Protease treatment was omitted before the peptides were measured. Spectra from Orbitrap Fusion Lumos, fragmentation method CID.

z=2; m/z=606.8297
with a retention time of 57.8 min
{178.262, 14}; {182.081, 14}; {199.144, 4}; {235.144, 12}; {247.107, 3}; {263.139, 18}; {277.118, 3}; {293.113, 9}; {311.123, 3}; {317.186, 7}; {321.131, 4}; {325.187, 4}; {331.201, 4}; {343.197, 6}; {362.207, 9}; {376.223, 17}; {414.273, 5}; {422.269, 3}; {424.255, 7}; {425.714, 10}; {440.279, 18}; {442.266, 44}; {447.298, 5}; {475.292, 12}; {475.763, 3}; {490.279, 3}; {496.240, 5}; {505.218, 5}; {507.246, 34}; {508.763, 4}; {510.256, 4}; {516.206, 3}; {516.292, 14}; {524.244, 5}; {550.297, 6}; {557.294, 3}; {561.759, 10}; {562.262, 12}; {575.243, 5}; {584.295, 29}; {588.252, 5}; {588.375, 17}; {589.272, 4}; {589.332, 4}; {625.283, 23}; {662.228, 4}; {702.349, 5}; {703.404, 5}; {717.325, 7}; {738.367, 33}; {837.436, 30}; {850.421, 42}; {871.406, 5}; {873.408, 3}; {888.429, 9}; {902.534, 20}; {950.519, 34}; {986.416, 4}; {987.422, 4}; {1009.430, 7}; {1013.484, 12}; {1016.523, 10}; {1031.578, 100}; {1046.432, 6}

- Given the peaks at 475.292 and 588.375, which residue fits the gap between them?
  Spacing 113.083 -> leucine or isoleucine (L/I), residue mass 113.084.

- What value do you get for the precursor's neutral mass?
  Computed: 1211.645 Da. Method: (m/z − 1.00728) × 2.

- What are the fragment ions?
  {"182.081": "y1+ +Y", "311.123": "y2+ +E", "510.256": "y4+ +KA", "625.283": "y5+ +D", "738.367": "y6+ +L", "837.436": "y7+ +V", "950.519": "y8+ +I", "475.763": "y8++", "557.294": "y9++ +Y", "263.139": "b2+ +VY", "376.223": "b3+ +I", "475.292": "b4+ +V", "588.375": "b5+ +L", "703.404": "b6+ +D", "902.534": "b8+ +KA", "1031.578": "b9+ +E", "516.292": "b9++", "293.113": "y2-H2O+", "235.144": "a2+", "447.298": "a4+"}

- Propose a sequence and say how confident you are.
  VYIVLDKAEY
Certainty: 99%